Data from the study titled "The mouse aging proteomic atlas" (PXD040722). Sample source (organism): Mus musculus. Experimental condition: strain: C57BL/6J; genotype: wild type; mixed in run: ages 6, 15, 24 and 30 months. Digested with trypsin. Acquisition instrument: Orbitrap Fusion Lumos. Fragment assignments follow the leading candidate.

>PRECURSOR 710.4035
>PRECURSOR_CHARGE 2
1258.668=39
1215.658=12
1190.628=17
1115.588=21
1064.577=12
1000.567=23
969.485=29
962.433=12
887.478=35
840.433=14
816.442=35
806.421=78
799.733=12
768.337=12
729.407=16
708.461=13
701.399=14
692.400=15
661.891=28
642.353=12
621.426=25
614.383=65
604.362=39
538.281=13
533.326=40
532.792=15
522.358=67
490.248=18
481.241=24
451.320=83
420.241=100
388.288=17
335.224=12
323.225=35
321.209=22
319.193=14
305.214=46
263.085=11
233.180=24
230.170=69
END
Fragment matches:
- 305.214: tag ion
- 420.241: b1
- 451.320: y1
- 533.326: b2
- 604.362: b3
- 614.383: y2
- 701.399: p-H2O++
- 729.407: y3
- 806.421: b5
- 816.442: y4
- 887.478: y5
- 969.485: b6
- 1000.567: y6
Peptide: [TMTpro]-DIASDYK[TMTpro], 0.99
Modifications: a TMTpro tag on the N-terminus and a TMTpro tag on K7
Precursor error: +1.6 ppm
Share of listed intensity explained: 51%
Bonds covered: 6 of 6
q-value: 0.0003
Source protein: Nebulin (Neb, A0A571BF58)
Organism: Mus musculus
Precursor neutral mass: 1418.792 Da
Order not fixed by the main ion series: none